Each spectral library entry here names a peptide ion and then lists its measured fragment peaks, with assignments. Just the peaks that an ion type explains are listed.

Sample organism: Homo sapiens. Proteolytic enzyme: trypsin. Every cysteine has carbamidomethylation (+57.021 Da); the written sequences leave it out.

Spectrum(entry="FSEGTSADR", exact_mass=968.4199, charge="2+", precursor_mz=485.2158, mz=[346.14,361.19,448.21,549.26,588.28,606.28,717.31,735.33,804.34,822.36], RelativeIntensity=[0.079,0.165,0.192,0.207,0.153,1.000,0.134,0.638,0.311,0.454], label=["b3-H2O+","y3+","y4+","y5+","y6-H2O+","y6+","y7-H2O+","y7+","y8-H2O+","y8+"])
Chance of being right: 99%